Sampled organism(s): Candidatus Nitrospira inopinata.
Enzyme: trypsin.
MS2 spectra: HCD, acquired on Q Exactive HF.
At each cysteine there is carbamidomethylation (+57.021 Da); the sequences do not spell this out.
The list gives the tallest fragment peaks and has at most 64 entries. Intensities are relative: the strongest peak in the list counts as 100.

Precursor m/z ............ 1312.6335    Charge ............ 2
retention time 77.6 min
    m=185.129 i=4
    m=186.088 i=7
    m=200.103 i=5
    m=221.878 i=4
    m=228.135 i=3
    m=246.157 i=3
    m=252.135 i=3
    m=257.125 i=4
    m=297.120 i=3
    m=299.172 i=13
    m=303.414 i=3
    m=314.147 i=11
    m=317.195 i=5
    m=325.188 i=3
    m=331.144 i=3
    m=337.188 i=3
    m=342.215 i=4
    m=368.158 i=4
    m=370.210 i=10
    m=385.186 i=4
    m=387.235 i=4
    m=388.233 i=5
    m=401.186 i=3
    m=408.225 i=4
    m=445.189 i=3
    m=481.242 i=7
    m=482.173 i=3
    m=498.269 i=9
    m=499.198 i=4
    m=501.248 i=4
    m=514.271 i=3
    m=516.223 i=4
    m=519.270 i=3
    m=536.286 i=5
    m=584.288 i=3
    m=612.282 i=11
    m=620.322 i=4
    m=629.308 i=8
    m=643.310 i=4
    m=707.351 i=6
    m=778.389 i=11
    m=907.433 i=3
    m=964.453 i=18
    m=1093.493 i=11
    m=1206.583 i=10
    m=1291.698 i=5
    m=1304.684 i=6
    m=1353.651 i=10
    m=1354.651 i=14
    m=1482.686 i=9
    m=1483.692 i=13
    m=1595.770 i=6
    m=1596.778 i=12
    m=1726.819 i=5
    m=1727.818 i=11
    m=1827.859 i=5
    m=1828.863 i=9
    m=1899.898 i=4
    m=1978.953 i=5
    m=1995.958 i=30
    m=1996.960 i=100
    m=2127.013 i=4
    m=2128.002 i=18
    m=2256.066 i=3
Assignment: LANAQMPATMLEFLEGEASTMAAAR
Reliability: 99%
Also possible: none
Chemical formula: C111H182N30O37S3
Precursor mass error: +3.1 ppm
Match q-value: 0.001
Protein match: Putative Fumarylacetoacetase (NITINOP_0951, A0A0S4KU24)
Protein's organism: Candidatus Nitrospira
Precursor neutral mass: 2623.252 Da
Stretches of unproven order: L1-A2, P7-A8, A24-R25
Marked peaks: 185.129: b2, 186.088: internal AN, 200.103: internal AQ, 246.157: y2, 257.125: internal ANA, 299.172: b3, 314.147: internal NAQ, 317.195: y3, 331.144: internal AQM, 342.215: a4, 370.210: b4, 385.186: internal ANAQ, 388.233: y4, 401.186: internal MPAT, 445.189: internal NAQM, 481.242: b5-NH3, 498.269: b5, 514.271: internal PATML, 519.270: y5, 612.282: b6-NH3, 620.322: y6, 629.308: b6, 643.310: internal PATMLE, 707.351: y7, 778.389: y8, 907.433: y9, 964.453: y10, 1093.493: y11, 1206.583: y12, 1353.651: y13, 1354.651: y13 isotope, 1482.686: y14, 1483.692: y14 isotope, 1595.770: y15, 1726.819: y16, 1827.859: y17, 1828.863: b17-H2O, 1899.898: b18-H2O, 1995.958: y19, 2127.013: y20